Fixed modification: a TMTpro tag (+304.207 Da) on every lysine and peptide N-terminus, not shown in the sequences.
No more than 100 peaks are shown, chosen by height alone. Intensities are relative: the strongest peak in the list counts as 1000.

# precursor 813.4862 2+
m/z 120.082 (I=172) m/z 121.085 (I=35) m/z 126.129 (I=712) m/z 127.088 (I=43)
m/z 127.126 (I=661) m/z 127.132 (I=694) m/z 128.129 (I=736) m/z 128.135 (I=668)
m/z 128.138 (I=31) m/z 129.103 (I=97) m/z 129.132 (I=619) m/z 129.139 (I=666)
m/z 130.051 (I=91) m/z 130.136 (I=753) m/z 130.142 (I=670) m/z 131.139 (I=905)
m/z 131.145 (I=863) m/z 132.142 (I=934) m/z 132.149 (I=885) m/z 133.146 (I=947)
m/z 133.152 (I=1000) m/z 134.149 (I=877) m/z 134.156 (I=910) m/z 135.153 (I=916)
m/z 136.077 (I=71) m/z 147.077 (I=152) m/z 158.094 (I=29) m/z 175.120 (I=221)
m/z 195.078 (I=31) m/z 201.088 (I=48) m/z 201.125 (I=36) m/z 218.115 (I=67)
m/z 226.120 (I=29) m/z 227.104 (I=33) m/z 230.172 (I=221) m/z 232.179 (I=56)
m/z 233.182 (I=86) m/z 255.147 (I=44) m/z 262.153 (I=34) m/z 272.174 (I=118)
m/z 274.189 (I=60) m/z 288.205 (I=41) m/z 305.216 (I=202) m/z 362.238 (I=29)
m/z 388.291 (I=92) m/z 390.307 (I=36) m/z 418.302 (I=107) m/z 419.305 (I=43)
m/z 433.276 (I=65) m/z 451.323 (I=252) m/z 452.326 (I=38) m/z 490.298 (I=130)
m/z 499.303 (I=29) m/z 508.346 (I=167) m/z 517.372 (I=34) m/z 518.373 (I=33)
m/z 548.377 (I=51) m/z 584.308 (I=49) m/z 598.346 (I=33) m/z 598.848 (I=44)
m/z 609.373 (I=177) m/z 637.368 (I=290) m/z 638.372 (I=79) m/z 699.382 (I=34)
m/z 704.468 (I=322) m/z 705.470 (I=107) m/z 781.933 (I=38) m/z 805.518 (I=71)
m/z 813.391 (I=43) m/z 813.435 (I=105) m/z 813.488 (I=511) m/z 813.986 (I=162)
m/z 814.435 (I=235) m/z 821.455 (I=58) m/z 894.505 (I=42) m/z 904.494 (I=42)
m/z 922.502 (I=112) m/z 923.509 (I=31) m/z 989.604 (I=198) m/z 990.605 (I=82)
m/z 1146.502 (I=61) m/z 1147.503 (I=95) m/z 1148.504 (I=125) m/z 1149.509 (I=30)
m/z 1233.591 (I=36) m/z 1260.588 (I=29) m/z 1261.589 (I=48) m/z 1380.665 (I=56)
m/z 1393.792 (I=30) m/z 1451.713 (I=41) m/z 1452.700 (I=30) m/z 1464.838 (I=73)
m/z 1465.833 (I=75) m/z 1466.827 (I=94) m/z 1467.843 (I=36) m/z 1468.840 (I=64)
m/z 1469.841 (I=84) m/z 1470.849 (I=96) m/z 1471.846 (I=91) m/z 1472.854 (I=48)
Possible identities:
1) GAGFPSTPVGK | 99%
Modified residues: only the fixed ones
Precursor mass error: +8.9 ppm
Share of listed intensity explained: 82%
Cleavages seen: 8 of 10
Source protein: Protein LSM14 homolog B (Lsm14b, Q8CGC4)
Residues: 143-153
Taxon: Mus musculus
Interpreted peaks: 120.082 -> imm(F) | 121.085 -> imm(F) 13C | 126.129 -> tag reporter | 127.126 -> tag reporter | 127.132 -> tag reporter | 128.129 -> tag reporter | 128.135 -> tag reporter | 128.138 -> tag reporter | 129.132 -> tag reporter | 129.139 -> tag reporter | 130.136 -> tag reporter | 130.142 -> tag reporter | 131.139 -> tag reporter | 131.145 -> tag reporter | 132.142 -> tag reporter | 132.149 -> tag reporter | 133.146 -> tag reporter | 133.152 -> tag reporter | 134.149 -> tag reporter | 134.156 -> tag reporter | 135.153 -> tag reporter | 305.216 -> cleaved tag | 362.238 -> b(1) | 433.276 -> b(2) | 451.323 -> y(1) | 452.326 -> y(1) 13C | 490.298 -> b(3) | 508.346 -> y(2) | 609.373 -> a(4) | 637.368 -> b(4) | 638.372 -> b(4) 13C | 704.468 -> y(4) | 705.470 -> y(4) 13C | 805.518 -> y(5) | 813.488 -> prec++ | 813.986 -> prec++ 13C | 821.455 -> b(6) | 894.505 -> a(7) | 904.494 -> b(7)-H2O | 922.502 -> b(7) | 923.509 -> b(7) 13C | 989.604 -> y(7) | 990.605 -> y(7) 13C

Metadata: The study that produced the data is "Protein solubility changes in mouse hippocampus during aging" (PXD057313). Material from Mus musculus was analysed. Sample details: run type: fraction series; material: hippocampus; fraction: 8. Enzyme: trypsin. Precursors were fragmented using HCD; instrument: Orbitrap Exploris 480.